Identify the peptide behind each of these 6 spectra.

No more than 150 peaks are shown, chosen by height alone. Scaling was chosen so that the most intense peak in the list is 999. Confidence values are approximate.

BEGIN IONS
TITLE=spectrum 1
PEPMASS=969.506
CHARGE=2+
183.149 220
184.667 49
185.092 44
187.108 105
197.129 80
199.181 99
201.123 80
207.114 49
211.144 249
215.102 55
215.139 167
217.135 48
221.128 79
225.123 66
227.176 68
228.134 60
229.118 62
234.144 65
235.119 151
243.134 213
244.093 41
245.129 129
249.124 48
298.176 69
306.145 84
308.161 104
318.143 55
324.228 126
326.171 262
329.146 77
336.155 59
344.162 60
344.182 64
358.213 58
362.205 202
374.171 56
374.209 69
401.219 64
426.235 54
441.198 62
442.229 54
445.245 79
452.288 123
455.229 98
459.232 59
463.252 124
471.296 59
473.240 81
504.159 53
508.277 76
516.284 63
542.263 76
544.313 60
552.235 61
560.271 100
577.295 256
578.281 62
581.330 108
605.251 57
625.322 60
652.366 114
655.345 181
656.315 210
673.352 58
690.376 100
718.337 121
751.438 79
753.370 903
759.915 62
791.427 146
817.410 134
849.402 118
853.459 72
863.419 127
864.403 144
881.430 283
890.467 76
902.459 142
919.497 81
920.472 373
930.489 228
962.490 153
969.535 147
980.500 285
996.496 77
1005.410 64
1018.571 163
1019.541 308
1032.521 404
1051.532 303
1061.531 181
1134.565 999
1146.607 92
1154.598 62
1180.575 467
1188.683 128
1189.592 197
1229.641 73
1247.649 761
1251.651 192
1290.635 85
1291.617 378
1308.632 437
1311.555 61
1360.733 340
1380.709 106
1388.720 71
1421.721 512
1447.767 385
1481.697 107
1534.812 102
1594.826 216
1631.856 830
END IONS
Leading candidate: ELTFSLLDVETLNTTNK
Confidence: 99%
Formula: C85H140N20O31
Theoretical neutral mass: 1936.9993 Da
Explained intensity: 32%
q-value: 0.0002
Ion assignments: 215.139: a(2), 225.123: b(2)-H2O, 243.134: b(2), 318.143: int(TFS-H2O), 326.171: b(3)-H2O, 336.155: int(TFS), 344.182: b(3), 362.205: y(3), 445.245: y(4)-H2O, 463.252: y(4), 473.240: b(4)-H2O, 560.271: b(5)-H2O, 577.295: y(5), 578.281: b(5), 673.352: b(6)-H2O, 690.376: y(6), 791.427: y(7), 902.459: y(8)-H2O, 920.472: y(8), 1019.541: y(9), 1134.565: y(10), 1229.641: y(11)-H2O, 1247.649: y(11), 1360.733: y(12), 1447.767: y(13), 1594.826: y(14)

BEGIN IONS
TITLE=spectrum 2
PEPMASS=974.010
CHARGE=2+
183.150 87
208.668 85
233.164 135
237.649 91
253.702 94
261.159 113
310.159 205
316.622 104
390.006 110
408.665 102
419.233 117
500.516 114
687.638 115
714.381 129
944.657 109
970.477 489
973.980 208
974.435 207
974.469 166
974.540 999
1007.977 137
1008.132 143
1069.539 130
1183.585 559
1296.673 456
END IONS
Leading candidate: LFYNLLNVFNTANTFR
Confidence: 90%
Formula: C92H135N23O24
Theoretical neutral mass: 1946.0050 Da
Explained intensity: 36%
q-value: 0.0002
Ion assignments: 233.164: a(2), 261.159: b(2), 970.477: y(8), 1069.539: y(9), 1183.585: y(10), 1296.673: y(11)

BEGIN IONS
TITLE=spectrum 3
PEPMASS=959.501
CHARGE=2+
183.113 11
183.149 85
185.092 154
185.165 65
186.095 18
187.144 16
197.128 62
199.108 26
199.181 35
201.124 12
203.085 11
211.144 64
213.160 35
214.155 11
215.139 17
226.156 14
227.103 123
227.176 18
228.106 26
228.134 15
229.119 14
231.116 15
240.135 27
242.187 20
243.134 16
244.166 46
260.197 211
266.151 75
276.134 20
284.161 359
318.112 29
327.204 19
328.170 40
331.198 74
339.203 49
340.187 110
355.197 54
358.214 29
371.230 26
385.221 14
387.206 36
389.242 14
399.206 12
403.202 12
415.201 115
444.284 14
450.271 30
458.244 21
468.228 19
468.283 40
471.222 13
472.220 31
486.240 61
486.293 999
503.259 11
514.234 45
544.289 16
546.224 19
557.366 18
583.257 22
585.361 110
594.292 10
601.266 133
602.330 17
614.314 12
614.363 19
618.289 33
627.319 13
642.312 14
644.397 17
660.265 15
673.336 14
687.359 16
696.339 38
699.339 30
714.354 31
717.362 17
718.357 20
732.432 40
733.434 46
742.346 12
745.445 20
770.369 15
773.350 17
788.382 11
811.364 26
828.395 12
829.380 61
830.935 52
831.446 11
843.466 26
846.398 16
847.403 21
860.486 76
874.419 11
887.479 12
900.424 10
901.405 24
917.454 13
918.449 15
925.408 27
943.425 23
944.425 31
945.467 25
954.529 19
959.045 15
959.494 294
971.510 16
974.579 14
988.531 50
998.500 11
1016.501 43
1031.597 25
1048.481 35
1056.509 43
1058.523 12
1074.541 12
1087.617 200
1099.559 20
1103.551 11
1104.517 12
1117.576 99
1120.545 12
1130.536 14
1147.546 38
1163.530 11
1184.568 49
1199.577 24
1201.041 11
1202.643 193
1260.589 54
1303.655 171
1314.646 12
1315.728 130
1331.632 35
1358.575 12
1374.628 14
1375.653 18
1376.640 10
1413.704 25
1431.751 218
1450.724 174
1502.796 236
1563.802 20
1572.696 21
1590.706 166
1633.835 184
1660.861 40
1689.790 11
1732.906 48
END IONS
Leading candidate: GSLPIFWEQDTSLISPK
Confidence: 99%
Formula: C89H136N20O27
Theoretical neutral mass: 1916.9884 Da
Explained intensity: 13%
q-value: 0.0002
Ion assignments: 226.156: y(2)-H2O, 240.135: b(3)-H2O, 244.166: y(2), 327.204: a(4), 331.198: y(3), 355.197: b(4), 444.284: y(4), 450.271: b(5)-H2O, 468.283: b(5), 557.366: y(5), 644.397: y(6), 745.445: y(7), 830.935: y(14)²⁺, 887.479: y(15)²⁺, 971.510: y(9)-NH3, 988.531: y(9), 1058.523: b(9), 1099.559: y(10)-H2O, 1117.576: y(10), 1303.655: y(11), 1450.724: y(12), 1563.802: y(13), 1660.861: y(14)

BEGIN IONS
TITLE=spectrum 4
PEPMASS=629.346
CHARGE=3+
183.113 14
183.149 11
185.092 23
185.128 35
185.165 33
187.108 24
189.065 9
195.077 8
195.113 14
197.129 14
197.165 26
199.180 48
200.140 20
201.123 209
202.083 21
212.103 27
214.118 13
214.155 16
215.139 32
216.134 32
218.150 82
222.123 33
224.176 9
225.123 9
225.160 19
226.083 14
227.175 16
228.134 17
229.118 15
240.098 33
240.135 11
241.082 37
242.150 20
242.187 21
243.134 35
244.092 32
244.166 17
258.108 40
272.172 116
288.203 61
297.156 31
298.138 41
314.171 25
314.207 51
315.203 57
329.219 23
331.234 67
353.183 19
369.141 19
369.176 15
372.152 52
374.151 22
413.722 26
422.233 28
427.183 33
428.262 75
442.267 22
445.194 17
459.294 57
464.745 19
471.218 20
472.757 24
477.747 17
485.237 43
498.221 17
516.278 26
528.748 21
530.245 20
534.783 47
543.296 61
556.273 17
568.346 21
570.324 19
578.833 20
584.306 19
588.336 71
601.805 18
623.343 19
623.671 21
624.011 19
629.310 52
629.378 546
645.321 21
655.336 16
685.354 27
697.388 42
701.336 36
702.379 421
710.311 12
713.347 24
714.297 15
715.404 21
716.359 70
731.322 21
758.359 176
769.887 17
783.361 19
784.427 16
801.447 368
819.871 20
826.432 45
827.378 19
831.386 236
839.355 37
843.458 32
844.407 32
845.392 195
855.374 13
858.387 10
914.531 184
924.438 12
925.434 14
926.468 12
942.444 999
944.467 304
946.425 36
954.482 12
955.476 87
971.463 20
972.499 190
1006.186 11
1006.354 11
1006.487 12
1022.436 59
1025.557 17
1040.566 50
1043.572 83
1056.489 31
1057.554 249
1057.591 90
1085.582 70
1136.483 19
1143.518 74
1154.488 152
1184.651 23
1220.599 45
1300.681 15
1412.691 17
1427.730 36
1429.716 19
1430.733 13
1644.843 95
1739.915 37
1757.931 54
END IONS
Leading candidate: KLSKEEQELVNEQLAK
Confidence: 99%
Formula: C81H140N22O29
Theoretical neutral mass: 1885.0157 Da
Explained intensity: 37%
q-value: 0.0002
Ion assignments: 200.140: y(2)-H2O, 201.123: y(2)-NH3, 218.150: y(2), 224.176: b(2)-H2O, 225.160: b(2)-NH3, 242.187: b(2), 314.207: y(3)-NH3, 329.219: b(3), 331.234: y(3), 372.152: int(NEQ), 413.722: b(7)-NH3²⁺, 422.233: b(7)²⁺, 442.267: y(4)-NH3, 459.294: y(4), 471.218: int(VNEQ), 477.747: b(8)-H2O²⁺, 485.237: int(NEQL), 534.783: b(9)-NH3²⁺, 543.296: b(9)²⁺, 568.346: b(5)-H2O, 570.324: y(5)-H2O, 588.336: y(5), 623.343: prec-H2O³⁺, 623.671: prec-H2O³⁺+i, 624.011: prec-H2O³⁺+2i, 685.354: y(6)-NH3, 697.388: b(6)-H2O, 702.379: y(6), 715.404: b(6), 769.887: b(13)-NH3²⁺, 784.427: y(7)-NH3, 801.447: y(7), 826.432: b(7)-NH3, 843.458: b(7), 914.531: y(8), 954.482: b(8)-H2O, 955.476: b(8)-NH3, 972.499: b(8), 1025.557: y(9)-H2O, 1043.572: y(9), 1057.591: a(9), 1085.582: b(9), 1184.651: b(10), 1300.681: y(11), 1412.691: y(12)-NH3, 1427.730: b(12), 1429.716: y(12), 1644.843: y(14), 1739.915: b(15), 1757.931: y(15)

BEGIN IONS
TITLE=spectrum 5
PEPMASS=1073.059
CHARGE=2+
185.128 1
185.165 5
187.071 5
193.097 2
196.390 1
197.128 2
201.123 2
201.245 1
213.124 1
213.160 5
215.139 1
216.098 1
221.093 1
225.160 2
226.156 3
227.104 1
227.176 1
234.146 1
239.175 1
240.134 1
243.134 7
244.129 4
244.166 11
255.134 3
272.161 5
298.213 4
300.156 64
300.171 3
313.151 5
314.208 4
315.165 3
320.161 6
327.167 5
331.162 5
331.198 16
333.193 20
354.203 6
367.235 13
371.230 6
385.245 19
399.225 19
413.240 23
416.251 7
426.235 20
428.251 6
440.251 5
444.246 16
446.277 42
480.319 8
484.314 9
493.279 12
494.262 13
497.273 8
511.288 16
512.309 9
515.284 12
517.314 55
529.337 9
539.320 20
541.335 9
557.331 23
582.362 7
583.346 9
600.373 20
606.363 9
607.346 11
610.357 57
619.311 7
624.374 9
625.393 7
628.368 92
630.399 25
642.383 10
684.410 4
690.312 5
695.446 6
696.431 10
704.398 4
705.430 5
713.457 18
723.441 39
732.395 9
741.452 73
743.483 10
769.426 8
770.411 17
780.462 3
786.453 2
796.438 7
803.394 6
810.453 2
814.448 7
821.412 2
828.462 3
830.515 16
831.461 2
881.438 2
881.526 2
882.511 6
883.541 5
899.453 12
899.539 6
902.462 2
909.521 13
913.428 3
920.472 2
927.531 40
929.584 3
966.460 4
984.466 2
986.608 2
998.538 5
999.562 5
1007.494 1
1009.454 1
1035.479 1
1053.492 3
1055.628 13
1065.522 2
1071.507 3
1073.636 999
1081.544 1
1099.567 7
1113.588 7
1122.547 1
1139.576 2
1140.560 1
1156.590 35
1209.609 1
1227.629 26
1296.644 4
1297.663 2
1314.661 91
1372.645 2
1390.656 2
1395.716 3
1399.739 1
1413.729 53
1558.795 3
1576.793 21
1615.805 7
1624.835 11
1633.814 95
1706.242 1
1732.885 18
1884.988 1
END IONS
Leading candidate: LGELVGYVSAGTVEYLYSPK
Confidence: 99%
Formula: C100H153N21O31
Theoretical neutral mass: 2144.1041 Da
Explained intensity: 24%
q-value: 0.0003
Ion assignments: 216.098: int(SAG), 226.156: y(2)-H2O, 244.166: y(2), 272.161: a(3), 300.156: b(3), 315.165: int(VSAG), 320.161: int(VGY), 331.198: y(3), 385.245: a(4), 399.225: int(GELV), 413.240: b(4), 484.314: a(5), 494.262: y(4), 512.309: b(5), 607.346: y(5), 704.398: a(7), 732.395: b(7), 770.411: y(6), 831.461: b(8), 881.438: y(7)-H2O, 899.453: y(7), 1099.567: y(9), 1156.590: y(10), 1209.609: y(11)-H2O, 1227.629: y(11), 1296.644: y(12)-H2O, 1314.661: y(12), 1395.716: y(13)-H2O, 1413.729: y(13), 1558.795: y(14)-H2O, 1576.793: y(14), 1615.805: y(15)-H2O, 1633.814: y(15), 1732.885: y(16)

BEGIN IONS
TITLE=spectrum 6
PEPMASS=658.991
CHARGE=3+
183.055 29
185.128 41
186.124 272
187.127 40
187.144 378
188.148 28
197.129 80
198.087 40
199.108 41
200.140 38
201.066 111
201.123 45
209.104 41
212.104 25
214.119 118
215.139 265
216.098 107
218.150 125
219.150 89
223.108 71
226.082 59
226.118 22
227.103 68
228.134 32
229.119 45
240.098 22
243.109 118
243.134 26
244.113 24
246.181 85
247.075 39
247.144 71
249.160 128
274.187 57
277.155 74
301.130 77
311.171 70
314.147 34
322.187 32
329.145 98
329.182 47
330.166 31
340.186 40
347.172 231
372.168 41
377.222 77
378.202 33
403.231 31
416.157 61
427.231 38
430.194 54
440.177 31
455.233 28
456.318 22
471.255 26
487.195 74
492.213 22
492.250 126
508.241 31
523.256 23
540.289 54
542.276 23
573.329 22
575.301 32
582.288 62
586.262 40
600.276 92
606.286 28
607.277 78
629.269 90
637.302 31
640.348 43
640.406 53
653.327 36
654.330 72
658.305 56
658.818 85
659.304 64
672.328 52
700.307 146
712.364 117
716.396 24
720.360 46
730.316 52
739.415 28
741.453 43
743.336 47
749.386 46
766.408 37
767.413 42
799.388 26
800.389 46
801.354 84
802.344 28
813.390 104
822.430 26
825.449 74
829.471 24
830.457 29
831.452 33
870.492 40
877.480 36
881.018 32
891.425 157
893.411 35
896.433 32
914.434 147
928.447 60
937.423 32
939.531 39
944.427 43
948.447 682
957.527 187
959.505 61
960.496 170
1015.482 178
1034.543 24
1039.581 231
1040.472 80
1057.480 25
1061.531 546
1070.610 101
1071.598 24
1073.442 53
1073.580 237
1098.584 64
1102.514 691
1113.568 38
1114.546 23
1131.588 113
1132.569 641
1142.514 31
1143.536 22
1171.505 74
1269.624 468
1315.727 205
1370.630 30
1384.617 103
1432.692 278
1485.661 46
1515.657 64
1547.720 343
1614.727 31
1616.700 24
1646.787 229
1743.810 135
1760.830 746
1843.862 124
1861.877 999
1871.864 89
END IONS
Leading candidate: ITNVDYHALGGNLDDMVK
Confidence: 99%
Formula: C85H135N23O29S
Theoretical neutral mass: 1973.9517 Da
Explained intensity: 53%
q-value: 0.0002
Ion assignments: 185.128: int(AL), 186.124: int(NV-CO), 187.127: int(NV-CO)+i, 187.144: a(2), 188.148: a(2)+i, 197.129: b(2)-H2O, 198.087: int(TN-H2O), 200.140: int(NL-CO), 201.123: int(LD-CO), 209.104: int(HA), 214.119: int(NV), 215.139: b(2), 216.098: int(TN), 228.134: int(NL), 229.119: int(LD), 246.181: y(2), 247.075: int(DM), 301.130: int(YH), 311.171: b(3)-H2O, 322.187: int(HAL), 329.145: int(NVD), 329.182: b(3), 372.168: int(YHA), 377.222: y(3), 416.157: int(DYH), 430.194: int(TNVD), 487.195: int(DYHA), 492.213: int(NVDY), 492.250: y(4), 607.277: y(5), 720.360: y(6), 891.425: y(8), 896.433: b(8)-H2O, 914.434: b(8), 948.447: y(9), 1061.531: y(10), 1132.569: y(11), 1269.624: y(12), 1432.692: y(13), 1547.720: y(14), 1646.787: y(15), 1743.810: y(16)-NH3, 1760.830: y(16), 1843.862: y(17)-H2O, 1861.877: y(17)

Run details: Species: Saccharomyces cerevisiae. Strep-Tactin affinity pull-down eluates reduced (TCEP), alkylated (IAA), S-trap tryptic digestion, OASIS desalting; nano-LC C18 (50 cm) 90 min gradient, data-dependent HCD on Orbitrap Fusion Lumos. Proteins were cut into peptides with trypsin. Note that the instrument was Orbitrap Fusion Lumos. Fragment m/z values are singly charged equivalents where a charge could be assigned, and as recorded otherwise.